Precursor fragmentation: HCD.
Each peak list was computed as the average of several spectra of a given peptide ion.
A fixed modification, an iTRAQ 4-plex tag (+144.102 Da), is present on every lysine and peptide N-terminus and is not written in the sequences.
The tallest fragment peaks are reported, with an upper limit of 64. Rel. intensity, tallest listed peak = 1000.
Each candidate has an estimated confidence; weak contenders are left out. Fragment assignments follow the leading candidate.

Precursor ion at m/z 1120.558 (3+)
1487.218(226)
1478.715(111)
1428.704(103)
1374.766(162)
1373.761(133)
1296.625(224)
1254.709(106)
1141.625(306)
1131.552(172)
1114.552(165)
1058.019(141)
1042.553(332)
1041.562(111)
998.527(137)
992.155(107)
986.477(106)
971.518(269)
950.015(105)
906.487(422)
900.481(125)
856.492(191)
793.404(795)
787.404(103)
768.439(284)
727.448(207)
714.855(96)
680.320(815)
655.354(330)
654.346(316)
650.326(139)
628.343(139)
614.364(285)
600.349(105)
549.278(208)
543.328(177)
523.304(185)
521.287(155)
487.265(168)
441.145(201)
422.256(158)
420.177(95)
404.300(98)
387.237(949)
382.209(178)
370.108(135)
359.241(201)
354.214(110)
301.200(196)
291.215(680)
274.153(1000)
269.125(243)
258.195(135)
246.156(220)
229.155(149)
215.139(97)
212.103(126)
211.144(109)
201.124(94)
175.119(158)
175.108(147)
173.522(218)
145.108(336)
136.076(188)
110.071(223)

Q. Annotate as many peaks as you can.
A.
  291.215 y1 +K
  422.256 y2 +M
  523.304 y3 +T
  654.346 y4 +M
  1041.562 y6 +KD
  521.287 y6++
  650.326 y8++ +EE
  1428.704 y9 +E
  714.855 y9++
  1296.625 y19++
  1487.218 y23++
  274.153 b1 +E
  387.237 b2 +I
  655.354 b5 +PNG
  768.439 b6 +I
  998.527 b8 +TE
  1478.715 y23-NH3++
  246.156 a1
  359.241 a2
  1114.552 p-H2O+++
  269.125 int. PNG
  382.209 int. IPNG
  145.108 tag ion

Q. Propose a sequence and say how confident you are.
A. EIPNGITETFESIENIEEEKDMTMK, 0.99